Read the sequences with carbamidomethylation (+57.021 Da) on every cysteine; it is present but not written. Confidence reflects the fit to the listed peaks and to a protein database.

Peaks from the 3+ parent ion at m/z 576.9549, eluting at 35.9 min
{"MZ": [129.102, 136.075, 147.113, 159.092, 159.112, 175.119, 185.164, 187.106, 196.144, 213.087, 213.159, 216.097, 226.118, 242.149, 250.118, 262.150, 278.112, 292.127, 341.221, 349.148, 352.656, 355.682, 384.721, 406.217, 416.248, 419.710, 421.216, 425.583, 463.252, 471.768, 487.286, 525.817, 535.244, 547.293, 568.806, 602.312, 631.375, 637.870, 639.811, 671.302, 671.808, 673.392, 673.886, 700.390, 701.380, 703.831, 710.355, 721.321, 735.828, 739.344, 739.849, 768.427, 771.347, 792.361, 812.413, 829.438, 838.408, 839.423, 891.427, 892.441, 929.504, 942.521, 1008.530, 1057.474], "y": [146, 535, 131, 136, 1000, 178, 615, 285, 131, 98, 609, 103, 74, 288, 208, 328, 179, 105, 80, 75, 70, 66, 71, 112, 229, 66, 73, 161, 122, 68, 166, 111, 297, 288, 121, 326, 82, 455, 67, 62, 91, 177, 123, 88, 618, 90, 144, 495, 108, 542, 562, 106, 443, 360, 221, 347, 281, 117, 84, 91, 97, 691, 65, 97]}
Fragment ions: Imm-Y at 136.08, Imm-W at 159.09, y(1) at 175.12, y(4)-17^2+ at 216.10, y(2) at 262.15, y(6)-17^2+ at 352.66, b(7)^2+ at 355.68, b(8)^2+ at 419.71, y(5) at 535.24, b(6) at 547.29, b(7) at 710.36, y(6) at 721.32, y(7) at 792.36, b(8) at 838.41, y(8) at 891.43, b(10) at 1008.53
Possible identities:
  GHVGPVYQVAWSADSR [very strong, 99%]
Modifications: none
Molecular formula: C77H113N23O23
Calculated monoisotopic mass: 1727.8380 Da
Error: +2.8 ppm
Matched intensity: 24%
Bond coverage: 8 of 15
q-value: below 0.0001
From protein: NLE domain-containing protein (gldi-1, Q9TYV3)
Position in protein: 400-415
Species: Caenorhabditis elegans
Neutral mass: 1727.843 Da
Order taken from the database: G1-V6, S12-D14

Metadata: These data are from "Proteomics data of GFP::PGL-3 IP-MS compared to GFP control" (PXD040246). Biological source: Caenorhabditis elegans. Conditions of this sample: material: embryos; treatment: heat stress (26 °C); extract: GFP-Trap immunoprecipitation. Enzymatic digestion was performed using trypsin. Instrument: Orbitrap Exploris 480; fragmentation: HCD.